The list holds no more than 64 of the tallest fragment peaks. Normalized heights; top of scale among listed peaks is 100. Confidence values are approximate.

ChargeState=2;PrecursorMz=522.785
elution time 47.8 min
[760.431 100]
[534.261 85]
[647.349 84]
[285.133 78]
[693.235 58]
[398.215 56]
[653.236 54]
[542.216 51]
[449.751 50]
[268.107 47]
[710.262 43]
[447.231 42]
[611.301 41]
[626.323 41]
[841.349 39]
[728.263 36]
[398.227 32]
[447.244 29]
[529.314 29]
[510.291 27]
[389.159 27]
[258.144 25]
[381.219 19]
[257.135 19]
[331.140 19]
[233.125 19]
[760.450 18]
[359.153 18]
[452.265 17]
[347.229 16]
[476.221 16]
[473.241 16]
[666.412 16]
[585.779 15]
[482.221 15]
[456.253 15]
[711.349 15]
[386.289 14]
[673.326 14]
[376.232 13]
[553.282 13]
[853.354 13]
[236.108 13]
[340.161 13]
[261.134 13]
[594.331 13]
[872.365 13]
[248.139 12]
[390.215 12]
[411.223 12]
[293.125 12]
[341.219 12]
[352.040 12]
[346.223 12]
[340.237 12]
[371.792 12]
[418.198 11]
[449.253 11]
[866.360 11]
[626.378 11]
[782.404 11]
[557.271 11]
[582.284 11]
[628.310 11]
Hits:
  FHILSGWGK | very strong, 99%
Modifications: none; Elemental formula: C51H73N13O11; Calculated mass: 1043.5553 Da; Bonds covered: 6 of 8; Protein match: Coagulation factor VIIi (F7, A0A674EQV7); Precursor neutral mass: 1043.555 Da
Peak labels: 257.135 [a2+] | 258.144 [internal LSG] | 285.133 [b2+] | 331.140 [internal SGW] | 390.215 [y3+] | 398.215 [b3+] | 447.231 [y4+] | 449.253 [y8++] | 534.261 [y5+] | 647.349 [y6+] | 760.431 [y7+]

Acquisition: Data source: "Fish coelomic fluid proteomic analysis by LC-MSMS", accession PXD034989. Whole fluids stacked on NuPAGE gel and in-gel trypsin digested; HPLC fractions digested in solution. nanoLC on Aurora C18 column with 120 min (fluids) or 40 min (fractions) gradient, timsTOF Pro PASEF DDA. Protease used: trypsin. Source instrument: timsTOF Pro.